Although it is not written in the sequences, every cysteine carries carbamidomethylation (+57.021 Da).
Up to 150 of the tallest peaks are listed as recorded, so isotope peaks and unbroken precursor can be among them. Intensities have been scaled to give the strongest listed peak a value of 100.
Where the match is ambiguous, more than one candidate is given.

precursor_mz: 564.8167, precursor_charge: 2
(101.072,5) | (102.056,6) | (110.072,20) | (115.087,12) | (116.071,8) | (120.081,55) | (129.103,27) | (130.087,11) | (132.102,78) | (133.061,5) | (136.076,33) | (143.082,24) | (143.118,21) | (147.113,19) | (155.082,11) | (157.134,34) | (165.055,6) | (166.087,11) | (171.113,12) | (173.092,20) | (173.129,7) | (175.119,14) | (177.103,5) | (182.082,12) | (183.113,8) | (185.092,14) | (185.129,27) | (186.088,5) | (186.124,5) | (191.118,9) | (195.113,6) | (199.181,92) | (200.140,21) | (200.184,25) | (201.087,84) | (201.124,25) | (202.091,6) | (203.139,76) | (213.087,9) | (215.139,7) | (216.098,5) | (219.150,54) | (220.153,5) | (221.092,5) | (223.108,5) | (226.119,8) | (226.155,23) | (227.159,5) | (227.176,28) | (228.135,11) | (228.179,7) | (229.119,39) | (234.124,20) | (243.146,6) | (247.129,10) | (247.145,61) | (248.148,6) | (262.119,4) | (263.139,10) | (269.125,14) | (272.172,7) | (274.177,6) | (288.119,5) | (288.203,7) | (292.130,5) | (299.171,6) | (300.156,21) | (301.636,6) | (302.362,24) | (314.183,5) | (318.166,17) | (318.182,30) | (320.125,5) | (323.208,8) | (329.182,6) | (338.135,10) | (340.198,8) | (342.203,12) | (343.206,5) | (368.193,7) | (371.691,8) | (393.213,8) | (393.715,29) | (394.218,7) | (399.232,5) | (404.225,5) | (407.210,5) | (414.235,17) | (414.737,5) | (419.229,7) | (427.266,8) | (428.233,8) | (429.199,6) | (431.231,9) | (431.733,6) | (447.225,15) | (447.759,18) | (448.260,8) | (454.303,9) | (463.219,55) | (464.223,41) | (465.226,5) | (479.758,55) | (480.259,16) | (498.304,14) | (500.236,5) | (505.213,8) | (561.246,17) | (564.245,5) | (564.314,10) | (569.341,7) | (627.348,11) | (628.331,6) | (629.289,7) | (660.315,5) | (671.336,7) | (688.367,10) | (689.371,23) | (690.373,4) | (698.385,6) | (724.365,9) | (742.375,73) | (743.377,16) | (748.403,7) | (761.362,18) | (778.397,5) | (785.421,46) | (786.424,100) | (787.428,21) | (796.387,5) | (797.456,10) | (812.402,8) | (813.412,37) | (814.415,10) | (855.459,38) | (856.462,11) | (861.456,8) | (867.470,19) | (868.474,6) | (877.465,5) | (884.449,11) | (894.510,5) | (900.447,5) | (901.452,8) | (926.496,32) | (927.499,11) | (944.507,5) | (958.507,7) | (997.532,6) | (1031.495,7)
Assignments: 132.102 y1, 203.139 y2, 274.177 y3, 944.507 y9, 185.129 b2, 299.171 b3, 427.266 b4, 498.304 b5, 627.348 b6, 742.375 b7, 371.691 b7²⁺, 855.459 b8, 428.233 b8²⁺, 926.496 b9, 997.532 b10, 724.365 b7-H2O, 419.229 b8-H2O²⁺, 157.134 a2, 300.156 int(DIA), 314.183 int(ANK), 329.182 int(KAE), 429.199 int(AEDI), 102.056 imm(E), 743.377 b7 iso1, 856.462 b8 iso1, 927.499 b9 iso1
Proposed sequence: IANKAEDIAAL (very high, 99%)
Modifications: none | Calculated mass: 1127.6186 Da | Explained intensity: 22% | Bond coverage: 9 of 10 | Termini: one end was not made by the enzyme

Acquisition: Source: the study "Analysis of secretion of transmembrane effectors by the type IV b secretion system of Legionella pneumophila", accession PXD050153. The sample originates from Legionella pneumophila. Cleavage enzyme: trypsin. Peptides were fragmented with HCD and the spectra were recorded on Q Exactive.